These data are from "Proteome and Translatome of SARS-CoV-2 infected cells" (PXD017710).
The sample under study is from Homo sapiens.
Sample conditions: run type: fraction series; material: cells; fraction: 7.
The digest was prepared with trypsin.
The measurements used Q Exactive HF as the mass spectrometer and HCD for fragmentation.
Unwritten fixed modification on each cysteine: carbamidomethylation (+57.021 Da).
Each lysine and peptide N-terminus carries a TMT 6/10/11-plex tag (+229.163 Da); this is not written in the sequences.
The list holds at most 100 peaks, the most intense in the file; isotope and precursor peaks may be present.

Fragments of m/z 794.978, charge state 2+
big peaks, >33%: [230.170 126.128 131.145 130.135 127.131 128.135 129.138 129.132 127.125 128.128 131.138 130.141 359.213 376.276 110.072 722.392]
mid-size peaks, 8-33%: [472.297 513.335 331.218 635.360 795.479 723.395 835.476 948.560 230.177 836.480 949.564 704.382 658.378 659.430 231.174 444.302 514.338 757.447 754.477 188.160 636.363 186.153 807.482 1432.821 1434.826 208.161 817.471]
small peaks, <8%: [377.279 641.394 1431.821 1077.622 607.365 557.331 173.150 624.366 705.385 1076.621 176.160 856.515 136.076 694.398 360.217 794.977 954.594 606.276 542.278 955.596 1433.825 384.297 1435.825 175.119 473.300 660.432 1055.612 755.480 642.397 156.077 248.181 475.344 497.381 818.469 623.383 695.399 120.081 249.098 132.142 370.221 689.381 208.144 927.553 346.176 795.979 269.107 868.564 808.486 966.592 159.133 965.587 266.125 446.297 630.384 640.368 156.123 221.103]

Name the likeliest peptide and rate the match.
ELYSILQHK
Match confidence: confident

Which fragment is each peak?
m/z 110.072: imm H
m/z 126.128: tag reporter
m/z 127.125: tag reporter
m/z 127.131: tag reporter
m/z 128.128: tag reporter
m/z 128.135: tag reporter
m/z 129.132: tag reporter
m/z 129.138: tag reporter
m/z 130.135: tag reporter
m/z 130.141: tag reporter
m/z 131.138: tag reporter
m/z 131.145: tag reporter
m/z 132.142: tag reporter isotope
m/z 136.076: imm Y
m/z 230.170: tag ion
m/z 231.174: tag ion isotope
m/z 266.125: QH internal
m/z 331.218: a1
m/z 359.213: b1
m/z 360.217: b1 isotope
m/z 376.276: y1
m/z 377.279: y1 isotope
m/z 444.302: a2
m/z 472.297: b2
m/z 473.300: b2 isotope
m/z 513.335: y2
m/z 514.338: y2 isotope
m/z 607.365: a3
m/z 623.383: y3-H2O
m/z 624.366: y3-NH3
m/z 635.360: b3
m/z 636.363: b3 isotope
m/z 641.394: y3
m/z 642.397: y3 isotope
m/z 694.398: a4
m/z 695.399: a4 isotope
m/z 704.382: b4-H2O
m/z 705.385: b4-H2O isotope
m/z 722.392: b4
m/z 723.395: b4 isotope
m/z 754.477: y4
m/z 755.480: y4 isotope
m/z 794.977: precursor++
m/z 807.482: a5
m/z 808.486: a5 isotope
m/z 817.471: b5-H2O
m/z 818.469: b5-H2O isotope
m/z 835.476: b5
m/z 836.480: b5 isotope
m/z 948.560: b6
m/z 949.564: b6 isotope
m/z 954.594: y6
m/z 955.596: y6 isotope
m/z 1076.621: b7
m/z 1077.622: b7 isotope

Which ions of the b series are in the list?
b1, b2, b3, b4, b5, b6 and b7.

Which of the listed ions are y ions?
y1, y2, y3, y4 and y6.